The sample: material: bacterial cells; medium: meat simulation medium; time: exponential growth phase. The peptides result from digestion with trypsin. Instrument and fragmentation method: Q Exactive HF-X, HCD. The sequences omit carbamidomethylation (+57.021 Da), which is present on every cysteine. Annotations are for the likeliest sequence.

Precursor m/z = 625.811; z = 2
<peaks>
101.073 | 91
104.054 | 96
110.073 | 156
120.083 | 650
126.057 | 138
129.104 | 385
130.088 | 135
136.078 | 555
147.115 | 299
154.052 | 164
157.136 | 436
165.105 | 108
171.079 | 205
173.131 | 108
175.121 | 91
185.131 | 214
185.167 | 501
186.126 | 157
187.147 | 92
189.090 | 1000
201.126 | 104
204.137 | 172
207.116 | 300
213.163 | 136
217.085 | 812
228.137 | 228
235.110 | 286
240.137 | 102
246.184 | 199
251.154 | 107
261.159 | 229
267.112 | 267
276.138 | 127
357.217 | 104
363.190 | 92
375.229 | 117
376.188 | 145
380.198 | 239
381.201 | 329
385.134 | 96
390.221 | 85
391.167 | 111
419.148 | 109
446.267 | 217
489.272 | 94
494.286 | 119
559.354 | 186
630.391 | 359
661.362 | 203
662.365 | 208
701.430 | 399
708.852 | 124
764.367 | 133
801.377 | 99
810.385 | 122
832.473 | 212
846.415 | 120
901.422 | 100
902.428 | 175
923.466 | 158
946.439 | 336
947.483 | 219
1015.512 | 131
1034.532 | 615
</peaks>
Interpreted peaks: 147.115 = y1, 246.184 = y2, 375.229 = y3, 446.267 = y4, 559.354 = y5, 630.391 = y6, 701.430 = y7, 832.473 = y8, 1034.532 = y10, 217.085 = b2, 419.148 = b4, 129.104 = y1-H2O, 130.088 = y1-NH3, 357.217 = y3-H2O, 189.090 = a2, 104.054 = imm M
ID: SESDMAALAEVK
Confidence in the match: 99%
Theoretical neutral mass: 1249.5860 Da; Cleavages seen: 9 of 11; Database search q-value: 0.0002; Source protein: Transcription termination/antitermination protein NusA (nusA, A0AAW9JU36); Organism: Carnobacterium maltaromaticum; Neutral mass: 1249.607 Da; Order taken from the database: S1-E2, S3-D4